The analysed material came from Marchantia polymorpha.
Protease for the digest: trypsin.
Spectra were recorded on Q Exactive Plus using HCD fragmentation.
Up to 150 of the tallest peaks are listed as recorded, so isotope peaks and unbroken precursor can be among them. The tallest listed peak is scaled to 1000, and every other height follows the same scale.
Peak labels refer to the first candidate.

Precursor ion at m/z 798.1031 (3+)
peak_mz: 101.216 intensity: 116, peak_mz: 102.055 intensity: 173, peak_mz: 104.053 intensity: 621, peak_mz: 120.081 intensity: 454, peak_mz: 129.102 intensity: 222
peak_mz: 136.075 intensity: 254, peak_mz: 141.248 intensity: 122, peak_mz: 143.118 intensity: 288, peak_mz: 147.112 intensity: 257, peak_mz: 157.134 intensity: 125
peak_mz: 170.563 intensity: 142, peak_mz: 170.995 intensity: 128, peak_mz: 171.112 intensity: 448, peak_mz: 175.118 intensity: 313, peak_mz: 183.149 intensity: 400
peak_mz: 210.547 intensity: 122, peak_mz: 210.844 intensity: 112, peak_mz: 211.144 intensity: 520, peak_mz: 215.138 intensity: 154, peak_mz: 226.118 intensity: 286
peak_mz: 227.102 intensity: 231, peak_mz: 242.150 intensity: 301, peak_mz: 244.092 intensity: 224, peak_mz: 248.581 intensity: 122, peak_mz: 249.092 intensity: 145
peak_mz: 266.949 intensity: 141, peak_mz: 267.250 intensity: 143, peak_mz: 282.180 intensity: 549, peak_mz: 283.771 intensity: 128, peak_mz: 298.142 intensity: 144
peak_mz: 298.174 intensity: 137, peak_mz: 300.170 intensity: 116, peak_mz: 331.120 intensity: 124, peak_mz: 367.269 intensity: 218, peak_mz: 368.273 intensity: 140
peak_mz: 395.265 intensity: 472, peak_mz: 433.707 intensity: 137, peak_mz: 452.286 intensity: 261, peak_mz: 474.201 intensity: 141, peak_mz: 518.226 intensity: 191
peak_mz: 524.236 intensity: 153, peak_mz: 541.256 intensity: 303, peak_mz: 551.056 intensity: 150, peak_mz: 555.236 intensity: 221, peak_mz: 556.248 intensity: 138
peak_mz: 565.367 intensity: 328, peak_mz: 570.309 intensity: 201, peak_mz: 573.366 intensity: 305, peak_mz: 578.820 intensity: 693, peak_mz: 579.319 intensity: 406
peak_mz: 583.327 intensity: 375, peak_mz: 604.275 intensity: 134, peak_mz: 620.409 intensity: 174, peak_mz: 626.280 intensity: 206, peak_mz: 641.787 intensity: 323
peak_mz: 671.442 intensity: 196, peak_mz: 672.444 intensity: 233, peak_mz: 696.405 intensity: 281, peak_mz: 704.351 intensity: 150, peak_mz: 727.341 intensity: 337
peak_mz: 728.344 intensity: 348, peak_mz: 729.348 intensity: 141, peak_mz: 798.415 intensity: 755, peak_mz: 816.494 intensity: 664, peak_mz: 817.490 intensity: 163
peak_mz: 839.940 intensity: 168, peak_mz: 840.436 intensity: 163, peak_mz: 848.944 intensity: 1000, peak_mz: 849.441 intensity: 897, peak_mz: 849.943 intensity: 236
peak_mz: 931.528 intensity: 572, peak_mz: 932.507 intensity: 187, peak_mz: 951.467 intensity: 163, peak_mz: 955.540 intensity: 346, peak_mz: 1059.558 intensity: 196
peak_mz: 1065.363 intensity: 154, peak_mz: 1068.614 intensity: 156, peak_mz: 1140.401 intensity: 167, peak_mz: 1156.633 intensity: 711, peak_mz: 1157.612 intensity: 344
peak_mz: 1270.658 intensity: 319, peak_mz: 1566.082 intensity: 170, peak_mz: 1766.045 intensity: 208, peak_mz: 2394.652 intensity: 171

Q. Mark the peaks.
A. y1+ +R = 175.118; y5+ = 573.366; y6+ +V = 672.444; y8+ +GS = 816.494; y9+ +D = 931.528; y10+ +Q = 1059.558; y11+ +P = 1156.633; y11++ = 578.820; y12+ +N = 1270.658; y16++ = 848.944; b2+ +GL = 171.112; b6+ = 583.327; b7+ +I = 696.405; y11-NH3++ = 570.309; y16-H2O++ = 839.940; y18-NH3++ = 932.507; a2+ = 143.118; internal-PLA = 282.180; internal-PLS = 298.174; internal-PLAI = 395.265; internal-PLSEN = 541.256; imm(E) = 102.055; imm(M) = 104.053; y11++ 13C = 579.319; y16-H2O++ 13C = 840.436; y16++ 13C = 849.441; y16++ 13C2 = 849.943

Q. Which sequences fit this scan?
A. GLMPLAIPLSENPQDGSVTALLR - firm

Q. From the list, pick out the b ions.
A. b2, b6 and b7.